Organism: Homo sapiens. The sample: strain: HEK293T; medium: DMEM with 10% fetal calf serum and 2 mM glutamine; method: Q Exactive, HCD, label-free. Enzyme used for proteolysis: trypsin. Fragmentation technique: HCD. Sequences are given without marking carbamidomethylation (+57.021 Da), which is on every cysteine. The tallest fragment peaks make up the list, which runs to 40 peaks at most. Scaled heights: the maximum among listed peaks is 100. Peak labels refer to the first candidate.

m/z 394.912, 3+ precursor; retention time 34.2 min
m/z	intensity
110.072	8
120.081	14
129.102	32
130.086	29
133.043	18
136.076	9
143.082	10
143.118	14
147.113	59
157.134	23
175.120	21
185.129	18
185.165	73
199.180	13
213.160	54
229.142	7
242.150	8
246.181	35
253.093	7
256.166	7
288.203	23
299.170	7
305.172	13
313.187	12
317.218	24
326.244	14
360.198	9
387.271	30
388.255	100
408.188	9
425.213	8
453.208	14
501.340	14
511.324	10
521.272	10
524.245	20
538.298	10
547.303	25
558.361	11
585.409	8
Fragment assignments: [(147.113, "y1"), (246.181, "y2"), (317.218, "y3"), (388.255, "y4"), (501.340, "y5"), (558.361, "y6"), (213.160, "b2"), (326.244, "b3"), (511.324, "b5"), (129.102, "y1-H2O"), (130.086, "y1-NH3"), (185.165, "a2"), (143.082, "int(AA)"), (157.134, "int(IA-CO)"), (185.129, "int(IA)"), (242.150, "int(GIA)"), (256.166, "int(IAA)"), (299.170, "int(IAN)"), (313.187, "int(GIAA)")]
Possible identities:
* VLIANNGIAAVK [very strong, 99%]
Modified residues: none
Explained intensity: 65%
Backbone bonds with an ion: 9 of 11
Order not shown by the fragments: V1-L2, A4-N5